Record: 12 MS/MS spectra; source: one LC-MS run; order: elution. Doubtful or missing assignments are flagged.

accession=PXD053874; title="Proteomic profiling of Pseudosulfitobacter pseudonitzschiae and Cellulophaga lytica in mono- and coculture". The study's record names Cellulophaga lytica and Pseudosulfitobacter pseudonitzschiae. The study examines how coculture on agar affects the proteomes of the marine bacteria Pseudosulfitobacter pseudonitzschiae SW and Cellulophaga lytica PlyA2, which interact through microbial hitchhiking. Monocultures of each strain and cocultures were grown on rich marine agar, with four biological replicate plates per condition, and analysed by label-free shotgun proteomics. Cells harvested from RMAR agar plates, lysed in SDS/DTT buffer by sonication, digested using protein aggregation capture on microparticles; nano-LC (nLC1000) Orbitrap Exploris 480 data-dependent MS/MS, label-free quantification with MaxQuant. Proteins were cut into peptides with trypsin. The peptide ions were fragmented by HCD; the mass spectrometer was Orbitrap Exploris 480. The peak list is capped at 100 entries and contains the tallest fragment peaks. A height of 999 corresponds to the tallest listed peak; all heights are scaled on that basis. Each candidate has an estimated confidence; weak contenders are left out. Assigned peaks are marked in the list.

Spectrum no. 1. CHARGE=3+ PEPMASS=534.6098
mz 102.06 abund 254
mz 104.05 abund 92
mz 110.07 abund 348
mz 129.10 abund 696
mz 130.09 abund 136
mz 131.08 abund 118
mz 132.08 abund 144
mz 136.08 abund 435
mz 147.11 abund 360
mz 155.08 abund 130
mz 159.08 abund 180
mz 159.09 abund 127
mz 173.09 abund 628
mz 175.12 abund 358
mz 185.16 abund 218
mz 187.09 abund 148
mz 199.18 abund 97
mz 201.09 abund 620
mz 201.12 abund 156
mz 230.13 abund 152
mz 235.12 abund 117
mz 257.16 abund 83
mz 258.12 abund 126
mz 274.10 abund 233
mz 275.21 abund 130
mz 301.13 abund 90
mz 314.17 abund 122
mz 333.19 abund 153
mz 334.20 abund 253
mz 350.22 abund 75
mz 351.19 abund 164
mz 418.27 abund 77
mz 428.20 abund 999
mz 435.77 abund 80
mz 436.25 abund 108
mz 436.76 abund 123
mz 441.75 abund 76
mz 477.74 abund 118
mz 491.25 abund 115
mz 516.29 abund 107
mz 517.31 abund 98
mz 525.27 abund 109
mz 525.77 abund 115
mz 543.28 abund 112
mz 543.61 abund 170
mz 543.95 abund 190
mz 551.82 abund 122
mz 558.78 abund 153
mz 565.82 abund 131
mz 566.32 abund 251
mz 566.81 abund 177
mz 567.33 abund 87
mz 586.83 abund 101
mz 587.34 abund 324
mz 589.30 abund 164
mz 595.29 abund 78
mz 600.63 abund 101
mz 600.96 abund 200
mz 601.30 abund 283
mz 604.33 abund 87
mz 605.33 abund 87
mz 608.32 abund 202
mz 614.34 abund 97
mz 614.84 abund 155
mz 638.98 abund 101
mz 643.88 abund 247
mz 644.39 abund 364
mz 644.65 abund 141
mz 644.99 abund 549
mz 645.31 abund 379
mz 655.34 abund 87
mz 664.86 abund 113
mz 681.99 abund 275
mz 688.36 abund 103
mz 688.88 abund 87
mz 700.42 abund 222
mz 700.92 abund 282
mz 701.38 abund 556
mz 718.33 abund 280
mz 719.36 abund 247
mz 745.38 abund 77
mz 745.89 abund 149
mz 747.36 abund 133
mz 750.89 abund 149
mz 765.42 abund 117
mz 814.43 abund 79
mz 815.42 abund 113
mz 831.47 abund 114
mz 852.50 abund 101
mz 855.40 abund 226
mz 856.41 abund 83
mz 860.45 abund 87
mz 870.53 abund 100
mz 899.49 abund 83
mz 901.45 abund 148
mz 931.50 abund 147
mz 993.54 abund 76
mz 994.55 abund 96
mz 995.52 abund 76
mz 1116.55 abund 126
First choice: no peptide assigned

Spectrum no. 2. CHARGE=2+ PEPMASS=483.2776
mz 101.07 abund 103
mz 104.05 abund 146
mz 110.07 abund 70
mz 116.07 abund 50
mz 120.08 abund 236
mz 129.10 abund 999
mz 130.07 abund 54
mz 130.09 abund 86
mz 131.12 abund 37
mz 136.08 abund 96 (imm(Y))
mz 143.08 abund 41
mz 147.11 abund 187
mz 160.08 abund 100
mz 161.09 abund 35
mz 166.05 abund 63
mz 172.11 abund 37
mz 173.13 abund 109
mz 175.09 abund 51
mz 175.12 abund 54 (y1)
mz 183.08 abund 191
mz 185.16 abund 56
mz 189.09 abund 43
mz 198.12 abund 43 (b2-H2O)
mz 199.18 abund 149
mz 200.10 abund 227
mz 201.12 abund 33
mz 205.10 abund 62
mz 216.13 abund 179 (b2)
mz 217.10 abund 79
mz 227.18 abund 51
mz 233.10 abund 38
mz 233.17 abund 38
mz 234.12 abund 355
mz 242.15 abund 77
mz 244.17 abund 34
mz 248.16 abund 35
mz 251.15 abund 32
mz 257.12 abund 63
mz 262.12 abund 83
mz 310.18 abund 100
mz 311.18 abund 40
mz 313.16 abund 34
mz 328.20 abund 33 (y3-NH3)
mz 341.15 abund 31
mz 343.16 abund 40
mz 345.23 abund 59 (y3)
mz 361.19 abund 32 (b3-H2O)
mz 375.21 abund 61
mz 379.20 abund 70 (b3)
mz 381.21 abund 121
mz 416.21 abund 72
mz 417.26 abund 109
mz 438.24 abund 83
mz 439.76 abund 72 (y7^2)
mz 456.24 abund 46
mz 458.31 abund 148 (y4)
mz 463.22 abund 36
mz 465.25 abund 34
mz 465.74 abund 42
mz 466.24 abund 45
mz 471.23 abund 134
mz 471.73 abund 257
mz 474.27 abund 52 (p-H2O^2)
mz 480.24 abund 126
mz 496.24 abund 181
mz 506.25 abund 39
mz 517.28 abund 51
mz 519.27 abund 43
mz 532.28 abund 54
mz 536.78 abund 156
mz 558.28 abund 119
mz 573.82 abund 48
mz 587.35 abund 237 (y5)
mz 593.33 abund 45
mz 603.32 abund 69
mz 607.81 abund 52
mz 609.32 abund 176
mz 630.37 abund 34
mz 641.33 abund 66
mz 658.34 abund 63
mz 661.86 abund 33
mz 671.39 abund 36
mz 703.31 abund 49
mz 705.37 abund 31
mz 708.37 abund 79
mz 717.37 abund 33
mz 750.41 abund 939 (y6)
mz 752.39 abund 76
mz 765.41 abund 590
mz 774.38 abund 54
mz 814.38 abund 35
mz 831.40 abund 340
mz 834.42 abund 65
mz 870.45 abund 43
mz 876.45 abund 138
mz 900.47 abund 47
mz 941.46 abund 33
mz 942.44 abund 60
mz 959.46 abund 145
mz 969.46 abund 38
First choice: SKYELGIR
P(correct): 0.95
Error: +6.7 ppm
Share of listed intensity explained: 19%
Cleavages seen: 6 of 7
Organism: Cellulophaga lytica
Looks chimeric with: NFIIQGGNADNRK (3+, m/z 482.92): y1 at 147.11, b2 at 262.12, y3 at 417.26, y4 at 532.28, y5 at 603.32, y7 at 774.38, y8 at 831.40, y9 at 959.46

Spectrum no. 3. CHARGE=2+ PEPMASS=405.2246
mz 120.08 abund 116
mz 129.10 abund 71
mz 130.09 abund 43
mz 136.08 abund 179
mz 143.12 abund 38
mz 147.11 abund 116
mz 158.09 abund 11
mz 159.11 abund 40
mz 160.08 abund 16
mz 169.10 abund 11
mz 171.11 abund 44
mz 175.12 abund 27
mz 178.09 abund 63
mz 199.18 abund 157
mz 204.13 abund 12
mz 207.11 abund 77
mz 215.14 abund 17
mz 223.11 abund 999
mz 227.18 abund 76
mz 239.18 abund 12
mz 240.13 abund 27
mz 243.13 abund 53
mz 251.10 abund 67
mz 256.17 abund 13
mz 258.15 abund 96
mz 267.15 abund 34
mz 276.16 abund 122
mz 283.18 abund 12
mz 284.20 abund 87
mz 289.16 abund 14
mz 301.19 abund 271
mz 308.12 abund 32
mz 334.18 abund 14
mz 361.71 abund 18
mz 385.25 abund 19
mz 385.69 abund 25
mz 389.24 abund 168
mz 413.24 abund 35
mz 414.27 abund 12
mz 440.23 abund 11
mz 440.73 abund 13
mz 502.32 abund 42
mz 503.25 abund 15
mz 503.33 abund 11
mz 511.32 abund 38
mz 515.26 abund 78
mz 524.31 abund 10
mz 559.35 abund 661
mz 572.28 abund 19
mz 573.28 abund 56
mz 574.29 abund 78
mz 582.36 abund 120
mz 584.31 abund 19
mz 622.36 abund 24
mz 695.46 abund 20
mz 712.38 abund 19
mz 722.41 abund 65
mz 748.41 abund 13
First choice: unassigned

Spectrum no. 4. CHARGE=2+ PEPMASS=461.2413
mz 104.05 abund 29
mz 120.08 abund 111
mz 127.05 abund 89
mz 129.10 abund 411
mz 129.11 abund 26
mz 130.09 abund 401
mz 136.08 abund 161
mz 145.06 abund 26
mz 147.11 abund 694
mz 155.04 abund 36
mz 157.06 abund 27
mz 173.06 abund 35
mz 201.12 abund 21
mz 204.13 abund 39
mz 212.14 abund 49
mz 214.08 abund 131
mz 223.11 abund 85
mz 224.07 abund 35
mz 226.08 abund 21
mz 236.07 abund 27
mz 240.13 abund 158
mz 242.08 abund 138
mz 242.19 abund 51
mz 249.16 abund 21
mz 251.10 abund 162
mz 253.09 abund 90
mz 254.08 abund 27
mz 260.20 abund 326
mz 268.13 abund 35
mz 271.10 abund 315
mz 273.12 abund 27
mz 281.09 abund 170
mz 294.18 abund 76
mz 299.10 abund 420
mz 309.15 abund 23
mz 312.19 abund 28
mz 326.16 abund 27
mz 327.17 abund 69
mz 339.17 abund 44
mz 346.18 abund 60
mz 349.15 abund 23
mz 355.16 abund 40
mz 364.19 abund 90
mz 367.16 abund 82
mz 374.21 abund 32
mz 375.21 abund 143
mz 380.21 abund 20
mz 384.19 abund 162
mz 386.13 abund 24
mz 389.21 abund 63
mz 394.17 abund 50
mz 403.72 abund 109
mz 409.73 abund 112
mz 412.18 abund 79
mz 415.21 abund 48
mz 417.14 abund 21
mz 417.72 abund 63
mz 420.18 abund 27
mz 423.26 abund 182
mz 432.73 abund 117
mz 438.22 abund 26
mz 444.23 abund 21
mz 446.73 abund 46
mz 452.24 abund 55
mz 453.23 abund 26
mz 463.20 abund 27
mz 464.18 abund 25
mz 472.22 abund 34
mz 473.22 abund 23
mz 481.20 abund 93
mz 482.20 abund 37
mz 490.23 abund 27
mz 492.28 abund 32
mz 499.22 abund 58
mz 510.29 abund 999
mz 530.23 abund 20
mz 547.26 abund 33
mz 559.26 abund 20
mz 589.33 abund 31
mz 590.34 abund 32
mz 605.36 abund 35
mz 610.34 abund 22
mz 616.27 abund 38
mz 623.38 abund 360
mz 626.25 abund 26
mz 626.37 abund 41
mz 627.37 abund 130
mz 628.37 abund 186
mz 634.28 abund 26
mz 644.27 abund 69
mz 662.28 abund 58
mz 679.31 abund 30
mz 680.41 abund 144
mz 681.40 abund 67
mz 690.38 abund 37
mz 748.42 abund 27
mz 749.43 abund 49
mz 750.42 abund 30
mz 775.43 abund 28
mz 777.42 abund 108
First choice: unknown

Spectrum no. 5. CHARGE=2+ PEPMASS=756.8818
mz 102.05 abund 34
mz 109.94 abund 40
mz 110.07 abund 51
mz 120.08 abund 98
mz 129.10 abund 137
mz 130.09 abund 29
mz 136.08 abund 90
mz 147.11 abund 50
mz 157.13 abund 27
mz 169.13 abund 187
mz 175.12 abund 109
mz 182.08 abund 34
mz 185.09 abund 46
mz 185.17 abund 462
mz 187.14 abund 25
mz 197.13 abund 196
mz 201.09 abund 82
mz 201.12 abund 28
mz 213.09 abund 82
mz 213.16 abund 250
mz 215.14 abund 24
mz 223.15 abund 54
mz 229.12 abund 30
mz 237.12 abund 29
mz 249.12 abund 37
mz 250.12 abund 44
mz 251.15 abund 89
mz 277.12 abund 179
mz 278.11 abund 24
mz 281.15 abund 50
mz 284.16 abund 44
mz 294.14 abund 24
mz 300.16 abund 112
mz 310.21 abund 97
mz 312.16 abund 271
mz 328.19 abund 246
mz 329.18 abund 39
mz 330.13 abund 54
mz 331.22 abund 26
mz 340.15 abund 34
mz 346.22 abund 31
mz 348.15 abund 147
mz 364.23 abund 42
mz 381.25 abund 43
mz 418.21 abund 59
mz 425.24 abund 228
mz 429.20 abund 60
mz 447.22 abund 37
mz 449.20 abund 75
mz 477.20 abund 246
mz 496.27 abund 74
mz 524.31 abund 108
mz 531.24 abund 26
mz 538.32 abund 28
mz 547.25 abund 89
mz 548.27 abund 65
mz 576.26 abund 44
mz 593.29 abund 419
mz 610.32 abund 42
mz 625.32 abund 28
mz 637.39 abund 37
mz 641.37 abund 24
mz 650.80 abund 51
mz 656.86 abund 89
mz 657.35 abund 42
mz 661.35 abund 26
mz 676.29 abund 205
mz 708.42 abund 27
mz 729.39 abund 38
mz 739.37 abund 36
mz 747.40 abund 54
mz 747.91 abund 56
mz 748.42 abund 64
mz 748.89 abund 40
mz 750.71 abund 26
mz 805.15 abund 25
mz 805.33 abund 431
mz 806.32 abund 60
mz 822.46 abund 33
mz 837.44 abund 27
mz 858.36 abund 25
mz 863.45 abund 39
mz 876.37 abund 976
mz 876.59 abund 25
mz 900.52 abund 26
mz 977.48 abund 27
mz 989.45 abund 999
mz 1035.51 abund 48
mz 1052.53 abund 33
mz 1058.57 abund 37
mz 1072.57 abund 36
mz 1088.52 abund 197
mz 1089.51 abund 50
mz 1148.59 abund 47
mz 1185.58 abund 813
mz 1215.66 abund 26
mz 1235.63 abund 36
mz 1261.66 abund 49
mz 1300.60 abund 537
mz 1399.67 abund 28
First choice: none found

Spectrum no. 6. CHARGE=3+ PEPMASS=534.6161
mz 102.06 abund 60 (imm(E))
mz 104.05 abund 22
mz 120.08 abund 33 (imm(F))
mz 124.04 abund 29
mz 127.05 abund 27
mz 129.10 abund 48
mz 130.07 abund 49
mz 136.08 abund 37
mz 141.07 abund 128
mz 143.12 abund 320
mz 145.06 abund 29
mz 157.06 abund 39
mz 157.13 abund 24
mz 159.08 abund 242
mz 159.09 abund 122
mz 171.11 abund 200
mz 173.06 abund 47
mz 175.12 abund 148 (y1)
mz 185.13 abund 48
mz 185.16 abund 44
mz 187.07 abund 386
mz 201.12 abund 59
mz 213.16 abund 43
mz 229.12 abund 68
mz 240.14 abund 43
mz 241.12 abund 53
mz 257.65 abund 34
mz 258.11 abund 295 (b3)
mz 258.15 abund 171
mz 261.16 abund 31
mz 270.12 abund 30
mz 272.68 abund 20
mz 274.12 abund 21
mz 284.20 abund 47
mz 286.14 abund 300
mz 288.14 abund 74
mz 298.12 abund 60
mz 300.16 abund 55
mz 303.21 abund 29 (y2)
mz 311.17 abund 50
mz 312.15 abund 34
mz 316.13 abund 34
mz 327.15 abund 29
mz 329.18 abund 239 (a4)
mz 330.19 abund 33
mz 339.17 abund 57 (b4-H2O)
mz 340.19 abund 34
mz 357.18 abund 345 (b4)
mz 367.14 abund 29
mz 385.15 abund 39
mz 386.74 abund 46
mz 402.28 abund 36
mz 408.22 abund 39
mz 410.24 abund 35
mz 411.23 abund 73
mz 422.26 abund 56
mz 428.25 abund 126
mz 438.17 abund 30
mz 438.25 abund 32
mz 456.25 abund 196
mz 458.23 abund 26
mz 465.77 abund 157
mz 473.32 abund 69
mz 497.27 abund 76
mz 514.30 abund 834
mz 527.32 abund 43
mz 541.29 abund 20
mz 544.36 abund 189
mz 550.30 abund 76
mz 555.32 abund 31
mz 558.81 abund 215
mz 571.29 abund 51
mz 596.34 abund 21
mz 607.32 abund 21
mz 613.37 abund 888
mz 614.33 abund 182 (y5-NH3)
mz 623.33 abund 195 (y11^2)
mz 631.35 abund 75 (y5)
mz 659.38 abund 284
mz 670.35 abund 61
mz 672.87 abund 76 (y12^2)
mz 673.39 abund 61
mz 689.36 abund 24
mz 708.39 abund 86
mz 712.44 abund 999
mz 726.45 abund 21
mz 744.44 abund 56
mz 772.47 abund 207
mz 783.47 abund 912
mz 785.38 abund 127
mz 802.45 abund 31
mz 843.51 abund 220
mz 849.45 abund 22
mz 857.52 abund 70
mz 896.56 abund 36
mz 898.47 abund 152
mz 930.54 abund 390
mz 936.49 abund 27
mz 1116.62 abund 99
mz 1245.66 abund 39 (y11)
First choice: AEGVPEAVAFEQAKR
P(correct): 0.45
Looks chimeric with: AVIDVYFNK (2+, m/z 534.79): b2 at 171.11, y2 at 261.16, b3 at 284.20, y3 at 408.22, y4 at 571.29, y5 at 670.35, y6 at 785.38, y7 at 898.47

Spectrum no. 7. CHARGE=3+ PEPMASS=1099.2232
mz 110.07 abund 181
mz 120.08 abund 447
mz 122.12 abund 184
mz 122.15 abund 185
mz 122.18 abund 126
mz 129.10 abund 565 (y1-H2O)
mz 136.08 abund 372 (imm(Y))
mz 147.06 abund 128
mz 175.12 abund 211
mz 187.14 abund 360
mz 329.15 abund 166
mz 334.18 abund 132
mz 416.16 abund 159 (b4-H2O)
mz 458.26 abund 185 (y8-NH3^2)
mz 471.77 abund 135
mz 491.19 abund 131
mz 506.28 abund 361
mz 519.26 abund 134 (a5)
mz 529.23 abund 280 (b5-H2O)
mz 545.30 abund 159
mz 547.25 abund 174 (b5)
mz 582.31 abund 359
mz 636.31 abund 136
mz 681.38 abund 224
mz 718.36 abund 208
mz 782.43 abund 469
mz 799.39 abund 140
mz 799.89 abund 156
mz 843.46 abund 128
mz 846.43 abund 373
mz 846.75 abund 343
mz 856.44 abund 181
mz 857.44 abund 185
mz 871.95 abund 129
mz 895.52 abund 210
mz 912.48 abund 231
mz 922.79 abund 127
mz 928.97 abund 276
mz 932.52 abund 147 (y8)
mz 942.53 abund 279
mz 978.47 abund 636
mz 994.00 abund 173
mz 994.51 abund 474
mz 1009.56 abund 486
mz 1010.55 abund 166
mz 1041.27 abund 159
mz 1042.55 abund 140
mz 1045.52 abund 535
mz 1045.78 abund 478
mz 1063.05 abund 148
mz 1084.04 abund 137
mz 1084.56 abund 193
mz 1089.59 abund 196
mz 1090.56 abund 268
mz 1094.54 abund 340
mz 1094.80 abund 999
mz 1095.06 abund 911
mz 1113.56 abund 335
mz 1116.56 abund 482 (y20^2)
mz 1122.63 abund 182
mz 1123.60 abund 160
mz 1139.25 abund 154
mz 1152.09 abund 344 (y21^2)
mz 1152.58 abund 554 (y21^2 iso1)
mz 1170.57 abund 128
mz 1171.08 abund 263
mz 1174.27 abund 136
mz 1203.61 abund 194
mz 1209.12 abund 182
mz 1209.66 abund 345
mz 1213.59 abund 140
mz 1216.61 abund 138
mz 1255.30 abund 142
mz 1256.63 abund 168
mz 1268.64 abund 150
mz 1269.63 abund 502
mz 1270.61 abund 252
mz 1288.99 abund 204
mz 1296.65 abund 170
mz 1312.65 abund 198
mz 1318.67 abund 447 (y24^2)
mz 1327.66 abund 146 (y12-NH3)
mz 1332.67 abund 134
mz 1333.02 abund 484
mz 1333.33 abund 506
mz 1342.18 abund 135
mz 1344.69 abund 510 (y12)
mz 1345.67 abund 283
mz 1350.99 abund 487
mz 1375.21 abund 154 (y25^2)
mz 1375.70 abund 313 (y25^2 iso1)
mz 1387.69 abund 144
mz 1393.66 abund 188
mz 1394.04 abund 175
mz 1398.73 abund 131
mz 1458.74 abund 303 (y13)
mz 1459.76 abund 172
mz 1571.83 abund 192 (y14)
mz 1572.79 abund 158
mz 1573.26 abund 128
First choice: TGC[+71.0371]TIIGYIAPDGDYIINPEADLQLESKSK
P(correct): 0.90
Organism: Cellulophaga lytica

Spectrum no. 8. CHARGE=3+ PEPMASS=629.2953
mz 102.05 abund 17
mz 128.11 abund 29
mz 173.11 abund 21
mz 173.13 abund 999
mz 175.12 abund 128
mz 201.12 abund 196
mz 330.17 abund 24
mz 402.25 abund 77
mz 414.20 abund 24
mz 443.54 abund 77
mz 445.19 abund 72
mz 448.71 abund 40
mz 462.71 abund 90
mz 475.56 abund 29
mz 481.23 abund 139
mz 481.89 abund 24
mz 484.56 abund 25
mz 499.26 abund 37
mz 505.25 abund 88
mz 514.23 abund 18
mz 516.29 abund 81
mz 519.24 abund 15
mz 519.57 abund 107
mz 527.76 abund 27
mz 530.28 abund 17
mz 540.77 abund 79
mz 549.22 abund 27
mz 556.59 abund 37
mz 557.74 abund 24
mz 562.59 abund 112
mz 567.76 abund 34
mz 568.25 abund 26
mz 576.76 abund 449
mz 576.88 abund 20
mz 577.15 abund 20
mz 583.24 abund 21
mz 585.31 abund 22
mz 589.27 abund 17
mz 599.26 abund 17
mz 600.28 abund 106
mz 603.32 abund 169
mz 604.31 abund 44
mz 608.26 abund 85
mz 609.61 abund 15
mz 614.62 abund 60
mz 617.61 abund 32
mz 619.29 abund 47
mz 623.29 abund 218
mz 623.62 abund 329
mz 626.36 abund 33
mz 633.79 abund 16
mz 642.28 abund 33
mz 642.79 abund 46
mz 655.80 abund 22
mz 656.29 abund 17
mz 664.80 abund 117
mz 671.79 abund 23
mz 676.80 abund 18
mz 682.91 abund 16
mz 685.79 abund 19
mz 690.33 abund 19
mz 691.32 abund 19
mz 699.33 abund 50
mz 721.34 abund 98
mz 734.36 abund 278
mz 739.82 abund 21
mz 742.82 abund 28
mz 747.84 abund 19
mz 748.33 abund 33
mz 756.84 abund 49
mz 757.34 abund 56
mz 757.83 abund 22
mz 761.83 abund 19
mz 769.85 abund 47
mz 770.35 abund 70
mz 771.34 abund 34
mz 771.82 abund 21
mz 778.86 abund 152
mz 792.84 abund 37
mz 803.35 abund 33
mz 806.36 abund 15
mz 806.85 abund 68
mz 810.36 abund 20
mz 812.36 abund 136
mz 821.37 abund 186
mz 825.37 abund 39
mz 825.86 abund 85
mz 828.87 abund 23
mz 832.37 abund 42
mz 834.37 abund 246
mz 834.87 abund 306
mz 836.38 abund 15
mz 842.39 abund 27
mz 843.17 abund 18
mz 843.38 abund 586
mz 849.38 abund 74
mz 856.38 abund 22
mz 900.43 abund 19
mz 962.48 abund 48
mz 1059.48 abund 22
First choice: no peptide assigned

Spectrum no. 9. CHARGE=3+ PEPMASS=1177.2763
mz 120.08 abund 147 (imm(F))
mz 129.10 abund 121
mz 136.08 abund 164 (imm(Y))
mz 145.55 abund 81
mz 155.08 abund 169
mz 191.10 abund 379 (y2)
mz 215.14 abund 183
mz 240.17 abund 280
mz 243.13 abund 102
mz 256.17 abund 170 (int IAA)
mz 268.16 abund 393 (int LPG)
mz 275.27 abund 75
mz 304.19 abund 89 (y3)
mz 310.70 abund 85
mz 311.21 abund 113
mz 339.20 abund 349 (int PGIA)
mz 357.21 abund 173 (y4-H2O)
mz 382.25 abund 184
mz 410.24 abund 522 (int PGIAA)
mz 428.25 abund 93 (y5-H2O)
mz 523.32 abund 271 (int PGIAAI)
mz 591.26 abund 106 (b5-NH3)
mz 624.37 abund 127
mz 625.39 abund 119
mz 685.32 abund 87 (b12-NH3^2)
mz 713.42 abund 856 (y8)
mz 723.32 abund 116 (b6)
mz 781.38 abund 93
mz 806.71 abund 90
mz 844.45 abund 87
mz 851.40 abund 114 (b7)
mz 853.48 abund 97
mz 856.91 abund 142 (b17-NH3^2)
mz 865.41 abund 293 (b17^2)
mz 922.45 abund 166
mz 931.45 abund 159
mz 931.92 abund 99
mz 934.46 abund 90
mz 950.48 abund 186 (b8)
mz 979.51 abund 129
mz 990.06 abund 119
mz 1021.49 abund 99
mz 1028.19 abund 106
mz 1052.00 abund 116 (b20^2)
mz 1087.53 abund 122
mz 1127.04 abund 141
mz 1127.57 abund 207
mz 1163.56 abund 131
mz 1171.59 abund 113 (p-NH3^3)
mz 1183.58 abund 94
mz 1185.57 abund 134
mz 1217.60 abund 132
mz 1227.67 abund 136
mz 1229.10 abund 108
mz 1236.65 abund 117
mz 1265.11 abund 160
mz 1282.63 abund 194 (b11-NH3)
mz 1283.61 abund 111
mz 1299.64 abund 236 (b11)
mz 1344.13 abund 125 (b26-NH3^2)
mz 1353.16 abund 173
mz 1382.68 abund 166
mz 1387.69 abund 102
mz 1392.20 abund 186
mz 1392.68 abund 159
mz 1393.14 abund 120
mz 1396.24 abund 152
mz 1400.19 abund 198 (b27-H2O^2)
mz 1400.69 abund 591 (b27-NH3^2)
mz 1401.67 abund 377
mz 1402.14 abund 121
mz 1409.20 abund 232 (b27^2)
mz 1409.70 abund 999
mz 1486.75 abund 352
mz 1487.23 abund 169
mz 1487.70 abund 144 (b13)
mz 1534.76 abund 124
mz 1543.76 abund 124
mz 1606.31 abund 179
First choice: QFGFQDKVSYVSTGGGAMLESLEGKSLPGIAAITA
P(correct): 0.90
Error: +7.4 ppm
Share of listed intensity explained: 45%
Cleavages seen: 10 of 34
Organism: Cellulophaga lytica

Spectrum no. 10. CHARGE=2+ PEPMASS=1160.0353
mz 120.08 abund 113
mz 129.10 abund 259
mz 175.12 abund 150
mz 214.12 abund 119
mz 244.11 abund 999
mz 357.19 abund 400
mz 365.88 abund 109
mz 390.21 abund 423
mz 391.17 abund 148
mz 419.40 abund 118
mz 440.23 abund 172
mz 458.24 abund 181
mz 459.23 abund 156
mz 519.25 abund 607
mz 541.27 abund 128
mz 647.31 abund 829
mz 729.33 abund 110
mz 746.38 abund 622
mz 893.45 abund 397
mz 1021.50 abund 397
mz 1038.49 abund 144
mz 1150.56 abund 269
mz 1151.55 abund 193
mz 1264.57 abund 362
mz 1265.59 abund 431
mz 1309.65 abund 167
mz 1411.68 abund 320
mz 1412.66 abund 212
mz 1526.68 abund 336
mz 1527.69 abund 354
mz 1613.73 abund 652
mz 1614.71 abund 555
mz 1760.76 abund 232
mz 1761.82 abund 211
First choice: none found

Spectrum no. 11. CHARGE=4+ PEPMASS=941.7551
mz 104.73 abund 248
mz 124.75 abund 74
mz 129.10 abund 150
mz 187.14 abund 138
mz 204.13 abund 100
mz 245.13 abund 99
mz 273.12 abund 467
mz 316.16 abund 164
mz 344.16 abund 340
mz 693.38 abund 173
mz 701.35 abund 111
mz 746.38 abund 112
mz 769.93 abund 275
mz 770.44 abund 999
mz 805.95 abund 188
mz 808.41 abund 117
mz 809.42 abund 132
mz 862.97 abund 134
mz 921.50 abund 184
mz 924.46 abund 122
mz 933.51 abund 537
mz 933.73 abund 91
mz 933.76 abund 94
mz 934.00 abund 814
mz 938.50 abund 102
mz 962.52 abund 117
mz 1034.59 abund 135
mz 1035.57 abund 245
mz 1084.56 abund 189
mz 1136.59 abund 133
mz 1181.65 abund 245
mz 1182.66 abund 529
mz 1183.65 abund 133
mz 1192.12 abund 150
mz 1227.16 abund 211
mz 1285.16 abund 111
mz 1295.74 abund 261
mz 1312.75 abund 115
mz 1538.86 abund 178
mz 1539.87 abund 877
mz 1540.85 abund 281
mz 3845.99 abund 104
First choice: unknown
Seems to contain ions of: SANAPFIFLIDDVFKGK (2+, m/z 941.51): y2 at 204.13, b3 at 273.12, b4 at 344.16, y8 at 921.50, y9 at 1034.59, y10 at 1181.65, y13 at 1538.86

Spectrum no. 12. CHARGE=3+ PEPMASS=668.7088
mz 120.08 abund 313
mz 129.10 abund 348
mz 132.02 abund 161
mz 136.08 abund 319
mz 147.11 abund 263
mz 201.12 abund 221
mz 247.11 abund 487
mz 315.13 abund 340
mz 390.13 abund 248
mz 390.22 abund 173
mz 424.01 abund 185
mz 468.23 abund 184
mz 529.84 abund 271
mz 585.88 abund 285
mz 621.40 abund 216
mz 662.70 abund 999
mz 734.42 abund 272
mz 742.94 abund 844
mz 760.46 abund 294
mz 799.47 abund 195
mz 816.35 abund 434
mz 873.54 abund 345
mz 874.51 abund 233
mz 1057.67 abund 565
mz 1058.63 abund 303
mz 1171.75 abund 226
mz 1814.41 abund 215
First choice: unassigned